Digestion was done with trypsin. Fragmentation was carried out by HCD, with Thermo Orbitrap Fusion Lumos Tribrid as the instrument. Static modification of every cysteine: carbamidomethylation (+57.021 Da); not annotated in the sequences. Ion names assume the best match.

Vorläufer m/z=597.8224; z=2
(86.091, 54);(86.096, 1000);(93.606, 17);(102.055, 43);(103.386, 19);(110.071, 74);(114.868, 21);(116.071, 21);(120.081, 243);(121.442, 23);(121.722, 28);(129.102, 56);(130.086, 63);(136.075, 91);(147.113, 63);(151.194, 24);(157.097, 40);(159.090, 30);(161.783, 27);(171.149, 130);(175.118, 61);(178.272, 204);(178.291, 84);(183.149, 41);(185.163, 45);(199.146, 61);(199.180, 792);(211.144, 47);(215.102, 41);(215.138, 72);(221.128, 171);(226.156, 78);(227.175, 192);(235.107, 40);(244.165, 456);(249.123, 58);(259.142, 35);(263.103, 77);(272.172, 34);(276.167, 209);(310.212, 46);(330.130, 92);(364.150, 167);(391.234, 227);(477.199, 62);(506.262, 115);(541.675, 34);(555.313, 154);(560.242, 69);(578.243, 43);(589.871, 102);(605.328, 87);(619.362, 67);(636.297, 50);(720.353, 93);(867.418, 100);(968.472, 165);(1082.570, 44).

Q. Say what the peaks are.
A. 147.113 y1 +K; 244.165 y2 +P; 391.234 y3 +F; 506.262 y4 +D; 605.328 y5 +V; 720.353 y6 +D; 867.418 y7 +F; 968.472 y8 +T; 227.175 b2 +II; 129.102 y1-H2O; 130.086 y1-NH3; 226.156 y2-H2O; 310.212 b3-H2O; 199.180 a2; 215.102 int. DV; 215.138 int. IT; 221.128 int. TF-CO; 235.107 int. FD-CO; 249.123 int. TF; 263.103 int. FD; 330.130 int. DVD; 364.150 int. TFD; 477.199 int. FDVD; 86.096 immonium L/I; 120.081 immonium F

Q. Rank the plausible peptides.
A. IITFDVDFPK
Est. probability: 0.99

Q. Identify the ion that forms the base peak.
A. The ion immonium L/I gives the peak at m/z 86.096; it corresponds to the immonium ion of leucine or isoleucine.

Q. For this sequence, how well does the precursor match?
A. With a calculated m/z of 597.8239, the error comes to -2.5 ppm.